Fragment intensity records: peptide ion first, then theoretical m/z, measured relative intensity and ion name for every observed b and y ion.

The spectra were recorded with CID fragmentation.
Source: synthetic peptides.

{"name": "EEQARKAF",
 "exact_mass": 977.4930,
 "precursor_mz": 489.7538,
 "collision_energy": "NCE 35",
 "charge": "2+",
 "Mz": [166.086, 237.123, 259.092, 360.711, 365.218, 371.696, 387.151, 407.214, 425.233, 458.188, 521.319, 592.357, 614.289, 720.415, 742.384, 813.421, 849.458],
 "rel_int": [121, 132, 99, 538, 110, 33, 33, 999, 340, 143, 88, 154, 88, 274, 241, 44, 22],
 "ion": ["y1", "y2", "b2", "y6++", "y3", "b6++", "b3", "b7++", "y7++", "b4", "y4", "y5", "b5", "y6", "b6", "b7", "y7"]}

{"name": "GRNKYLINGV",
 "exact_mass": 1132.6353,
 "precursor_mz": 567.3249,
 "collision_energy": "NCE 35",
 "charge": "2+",
 "Mz": [289.151, 310.169, 328.173, 366.711, 402.235, 403.742, 423.253, 456.268, 480.275, 508.785, 515.319, 538.814, 619.331, 678.382, 732.415, 806.477, 845.499, 920.520],
 "rel_int": [200, 33, 233, 100, 133, 166, 366, 200, 266, 533, 100, 400, 200, 67, 466, 333, 999, 67],
 "ion": ["y3", "b5++", "b3", "b6++", "y4", "y7++", "b7++", "b4", "b8++", "b9++", "y5", "y9++", "b5", "y6", "b6", "y7", "b7", "y8"]}

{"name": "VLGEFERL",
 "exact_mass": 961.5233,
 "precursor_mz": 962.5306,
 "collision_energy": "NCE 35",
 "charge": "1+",
 "Mz": [288.203, 399.224, 417.246, 546.292, 564.314, 675.335, 693.357, 750.378, 831.436, 863.462],
 "rel_int": [210, 70, 60, 60, 999, 120, 50, 230, 959, 60],
 "ion": ["y2", "b4", "y3", "b5", "y4", "b6", "y5", "y6", "b7", "y7"]}